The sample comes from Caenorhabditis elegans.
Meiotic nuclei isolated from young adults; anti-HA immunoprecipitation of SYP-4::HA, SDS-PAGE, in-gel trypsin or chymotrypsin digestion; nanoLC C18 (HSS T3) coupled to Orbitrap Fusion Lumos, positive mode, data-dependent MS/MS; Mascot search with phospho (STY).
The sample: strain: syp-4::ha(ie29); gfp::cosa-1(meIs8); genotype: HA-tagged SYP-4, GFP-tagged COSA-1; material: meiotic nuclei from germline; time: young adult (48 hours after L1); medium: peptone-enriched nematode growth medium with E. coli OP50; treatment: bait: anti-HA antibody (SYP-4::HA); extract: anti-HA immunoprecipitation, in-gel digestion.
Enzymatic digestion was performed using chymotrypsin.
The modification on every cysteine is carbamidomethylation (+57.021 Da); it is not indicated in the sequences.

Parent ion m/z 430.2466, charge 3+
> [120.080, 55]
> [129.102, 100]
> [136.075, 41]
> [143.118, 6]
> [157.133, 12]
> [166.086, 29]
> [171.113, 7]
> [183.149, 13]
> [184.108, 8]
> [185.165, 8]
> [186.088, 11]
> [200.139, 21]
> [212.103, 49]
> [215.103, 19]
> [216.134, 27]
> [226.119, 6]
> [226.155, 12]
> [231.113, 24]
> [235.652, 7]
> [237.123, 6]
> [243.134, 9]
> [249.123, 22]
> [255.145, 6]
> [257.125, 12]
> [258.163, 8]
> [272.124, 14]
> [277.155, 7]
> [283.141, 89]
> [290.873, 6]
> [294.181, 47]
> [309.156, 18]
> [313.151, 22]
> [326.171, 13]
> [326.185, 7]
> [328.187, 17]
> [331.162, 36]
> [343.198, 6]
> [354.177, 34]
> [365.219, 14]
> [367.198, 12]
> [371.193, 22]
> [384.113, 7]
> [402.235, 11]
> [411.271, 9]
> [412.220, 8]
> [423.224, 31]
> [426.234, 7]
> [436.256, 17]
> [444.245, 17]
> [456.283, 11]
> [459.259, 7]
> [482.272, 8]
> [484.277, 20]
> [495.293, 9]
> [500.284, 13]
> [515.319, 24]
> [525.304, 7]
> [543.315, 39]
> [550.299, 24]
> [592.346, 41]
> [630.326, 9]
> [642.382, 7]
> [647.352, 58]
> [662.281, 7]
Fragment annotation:
y1: 166.09
y2: 294.18
y3: 365.22
y4: 436.26
y5: 550.30
y6: 647.35
b2: 216.13
b3: 331.16
b5: 543.32
b6: 642.38
y2-NH3: 277.16
y6-NH3: 630.33
y11-H2O++: 592.35
b3-H2O: 313.15
b4-H2O: 412.22
b5-H2O: 525.30
a5: 515.32
int. NAA: 257.13
int. PNA: 283.14
int. DVL: 328.19
int. KDV: 343.20
int. PNAA: 354.18
int. KDVL: 456.28
int. PNAAK: 482.27
imm(F): 120.08
Top hit: SKDVLVPNAAKF, near certain
PTMs: none | Molecular formula: C59H97N15O17 | Theoretical neutral mass: 1287.7187 Da | Error: -0.6 ppm | Matched intensity: 51% | Bond coverage: 9 of 11 | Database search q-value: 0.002 | Order not shown by the fragments: S1-K2, V4-L5